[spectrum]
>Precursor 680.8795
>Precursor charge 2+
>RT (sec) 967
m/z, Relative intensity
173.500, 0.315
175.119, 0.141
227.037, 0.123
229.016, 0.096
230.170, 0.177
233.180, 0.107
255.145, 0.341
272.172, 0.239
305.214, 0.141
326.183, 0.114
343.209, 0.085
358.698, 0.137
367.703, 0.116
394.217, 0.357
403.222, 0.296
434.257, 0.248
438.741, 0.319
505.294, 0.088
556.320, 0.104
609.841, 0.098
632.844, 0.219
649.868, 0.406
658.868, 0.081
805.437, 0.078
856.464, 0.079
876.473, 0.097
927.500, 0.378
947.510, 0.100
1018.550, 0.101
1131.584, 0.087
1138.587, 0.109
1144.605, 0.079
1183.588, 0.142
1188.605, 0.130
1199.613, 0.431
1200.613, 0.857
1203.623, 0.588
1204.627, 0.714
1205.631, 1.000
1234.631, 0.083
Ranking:
1. (tmtpro)-EAQTAAAAAPR	firm
Modifications: a TMTpro tag on the N-terminus
Formula: C51[13C]7H98N16[15N]2O19
Calculated mass: 1359.7431 Da
Matched intensity: 25%
Cleavages seen: 8 of 10
Precursor neutral mass: 1359.744 Da
Residues whose order the peaks leave open: Q3-A5
Peak identities: 927.500 y10; 255.145 y2-NH3; 434.257 b1; 272.172 y2; 175.119 y1; 305.214 tag ion; 326.183 y3-NH3; 556.320 y6; 1018.550 b8; 947.510 b7; 876.473 b6; 505.294 b2; 343.209 y3; 856.464 y9; 805.437 b5

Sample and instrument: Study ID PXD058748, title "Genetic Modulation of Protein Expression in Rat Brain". Source organism: Rattus norvegicus. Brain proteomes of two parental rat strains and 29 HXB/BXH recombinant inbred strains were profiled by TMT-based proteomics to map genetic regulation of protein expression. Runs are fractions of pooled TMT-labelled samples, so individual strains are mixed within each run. Sample conditions: material: whole brain. Proteolytic enzyme: trypsin. Instrument and fragmentation method: Orbitrap Fusion, HCD.